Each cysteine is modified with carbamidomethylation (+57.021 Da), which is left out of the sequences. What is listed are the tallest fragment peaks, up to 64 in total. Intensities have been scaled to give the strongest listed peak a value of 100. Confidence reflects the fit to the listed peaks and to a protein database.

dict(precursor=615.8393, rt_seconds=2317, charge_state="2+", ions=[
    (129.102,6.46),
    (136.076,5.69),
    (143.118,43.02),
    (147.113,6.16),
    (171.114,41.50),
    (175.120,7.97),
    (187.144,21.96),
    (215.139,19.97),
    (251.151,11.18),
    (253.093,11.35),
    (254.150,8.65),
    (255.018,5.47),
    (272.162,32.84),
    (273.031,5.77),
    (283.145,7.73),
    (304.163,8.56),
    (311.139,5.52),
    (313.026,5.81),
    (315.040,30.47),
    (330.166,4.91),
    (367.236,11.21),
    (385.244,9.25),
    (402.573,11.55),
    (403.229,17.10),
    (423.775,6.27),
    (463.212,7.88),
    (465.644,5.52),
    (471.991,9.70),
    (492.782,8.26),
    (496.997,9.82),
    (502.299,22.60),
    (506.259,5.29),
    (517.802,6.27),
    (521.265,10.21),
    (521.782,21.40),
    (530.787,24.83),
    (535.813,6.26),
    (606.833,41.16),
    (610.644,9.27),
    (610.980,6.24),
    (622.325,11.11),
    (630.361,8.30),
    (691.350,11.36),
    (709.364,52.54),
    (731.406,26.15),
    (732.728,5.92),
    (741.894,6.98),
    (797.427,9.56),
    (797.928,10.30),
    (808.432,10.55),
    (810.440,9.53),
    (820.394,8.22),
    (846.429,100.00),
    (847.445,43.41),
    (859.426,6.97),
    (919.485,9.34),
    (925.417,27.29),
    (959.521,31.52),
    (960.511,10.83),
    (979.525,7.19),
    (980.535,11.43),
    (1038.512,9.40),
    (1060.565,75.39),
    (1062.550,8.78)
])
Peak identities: 175.120 y1, 304.163 y2, 403.229 y3, 502.299 y4, 630.361 y5, 731.406 y6, 846.429 y7, 959.521 y8, 1060.565 y9, 530.787 y9++, 171.114 b2, 272.162 b3, 385.244 b4, 521.782 y9-H2O++, 254.150 b3-H2O, 367.236 b4-H2O, 810.440 b8-H2O, 143.118 a2, 606.833 precursor-H2O++, 187.144 int TL-CO, 215.139 int TL, 330.166 int TLD
Peptide: AVTLDTQVVER (very high, 99%)
Theoretical neutral mass: 1229.6616 Da
Precursor mass error: +2.0 ppm
Backbone bonds with an ion: 9 of 10
Taxon: Homo sapiens
Measured neutral mass: 1229.664 Da

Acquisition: Taxon: Homo sapiens. Digestion protease: trypsin. Fragmentation type: HCD.